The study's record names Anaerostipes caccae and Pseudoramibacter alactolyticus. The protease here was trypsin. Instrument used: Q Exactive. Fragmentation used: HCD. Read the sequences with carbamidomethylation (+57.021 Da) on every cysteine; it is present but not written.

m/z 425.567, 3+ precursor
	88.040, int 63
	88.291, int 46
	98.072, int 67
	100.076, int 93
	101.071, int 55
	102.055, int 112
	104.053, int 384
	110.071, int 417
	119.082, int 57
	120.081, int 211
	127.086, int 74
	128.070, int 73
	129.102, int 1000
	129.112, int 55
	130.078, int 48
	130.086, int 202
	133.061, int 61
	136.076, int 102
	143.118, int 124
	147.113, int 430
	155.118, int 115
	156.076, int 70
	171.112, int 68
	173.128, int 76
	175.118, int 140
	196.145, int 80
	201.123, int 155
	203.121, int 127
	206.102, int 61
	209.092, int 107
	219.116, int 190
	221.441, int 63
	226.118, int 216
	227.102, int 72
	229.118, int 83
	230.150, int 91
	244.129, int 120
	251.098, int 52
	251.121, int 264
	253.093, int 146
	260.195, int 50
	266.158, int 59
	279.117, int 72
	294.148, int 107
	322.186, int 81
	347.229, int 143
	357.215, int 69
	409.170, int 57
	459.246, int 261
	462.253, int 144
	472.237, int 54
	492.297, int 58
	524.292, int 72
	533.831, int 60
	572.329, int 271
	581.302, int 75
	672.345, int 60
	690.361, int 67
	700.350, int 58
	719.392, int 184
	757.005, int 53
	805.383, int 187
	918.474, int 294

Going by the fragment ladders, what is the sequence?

Neutral mass 1273.679 Da (precursor m/z 425.567, 3+).

Stepping through the y ions from the C-terminus, beginning from water plus a proton (19.018):
y1 147.113: +128.095 = K
y2 260.195: +113.082 = L/I
y3 347.229: +87.034 = S
y4 462.253: +115.024 = D
y6 690.361: +228.108 = perhaps D + L/I, or E + V, or M + P (order unknown)
y7 805.383: +115.022 = D
y8 918.474: +113.091 = L/I
Delta mass, final y ion to intact peptide (MH+): 356.21 = an open gap

b ladder, starting at 1.007 for a proton, read from the N-terminus:
b2 229.118: +228.111 = perhaps D + L/I, or E + V, or M + P (order unknown)
b3 357.215: +128.097 = K
b? 700.350: +343.135 = an open gap

From b 700.350, y 690.361 and the neutral mass: 115.02 = D
From b 700.350, y 462.253 and the neutral mass: 113.09 = L/I

So far the sequence reads [228.111]KLDDLDSLK, with masses in place of the unread parts. Mass does not tell L from I, so L stands for either.

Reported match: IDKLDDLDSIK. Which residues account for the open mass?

228.111: ID, 228.111 by calculation
Total: 1273.677 Da calculated, 1273.679 Da from the precursor.

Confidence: very high
Matched peaks: y1 = 147.11 | y2 = 260.20 | y3 = 347.23 | y4 = 462.25 | y6 = 690.36 | y7 = 805.38 | y8 = 918.47 | y10^2+ = 581.30 | b2 = 229.12 | b3 = 357.22 | b6 = 700.35 | y1-H2O = 129.10 | y1-NH3 = 130.09 | y6-H2O = 672.35 | a2 = 201.12 | internal DKLD = 472.24 | D immonium = 88.04